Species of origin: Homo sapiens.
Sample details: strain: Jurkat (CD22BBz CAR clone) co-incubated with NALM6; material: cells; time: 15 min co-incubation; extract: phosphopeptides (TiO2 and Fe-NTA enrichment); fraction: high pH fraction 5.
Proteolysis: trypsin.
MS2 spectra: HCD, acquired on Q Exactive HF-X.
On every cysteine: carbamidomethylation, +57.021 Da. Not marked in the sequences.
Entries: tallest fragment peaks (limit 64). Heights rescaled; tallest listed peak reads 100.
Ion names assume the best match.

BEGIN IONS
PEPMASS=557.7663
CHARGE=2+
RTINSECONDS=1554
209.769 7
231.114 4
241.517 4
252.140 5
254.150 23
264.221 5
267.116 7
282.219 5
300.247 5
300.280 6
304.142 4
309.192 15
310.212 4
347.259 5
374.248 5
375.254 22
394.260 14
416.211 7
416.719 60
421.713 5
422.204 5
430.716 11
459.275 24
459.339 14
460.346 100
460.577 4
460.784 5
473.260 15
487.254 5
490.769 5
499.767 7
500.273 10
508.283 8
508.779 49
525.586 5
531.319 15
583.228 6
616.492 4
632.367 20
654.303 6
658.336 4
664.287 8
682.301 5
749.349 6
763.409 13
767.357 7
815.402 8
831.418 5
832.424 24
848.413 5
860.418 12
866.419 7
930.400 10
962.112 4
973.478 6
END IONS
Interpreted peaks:
* 416.719 = y8-H3PO4^2
* 508.779 = p-H3PO4^2
* 832.424 = y8-H3PO4
* 254.150 = b3-H3PO4
* 632.367 = y6
* 473.260 = y9-H3PO4^2
* 531.319 = y5
* 394.260 = y4
* 763.409 = y7
* 930.400 = y8
* 767.357 = b8-H3PO4
* 866.419 = b9-H3PO4
Leading candidate: ALS[+79.9663]MTHGSVK[+4.0251] (99%)
Modified residues: phosphorylation on S3 and a SILAC label on K10
Molecular formula: C43H72[2H]4N13O17PS
Calculated mass: 1113.5192 Da
Precursor error: -1.0 ppm
Intensity explained: 39%
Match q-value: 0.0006
Protein's organism: Homo sapiens
Stretches of unproven order: A1-L2, G7-K10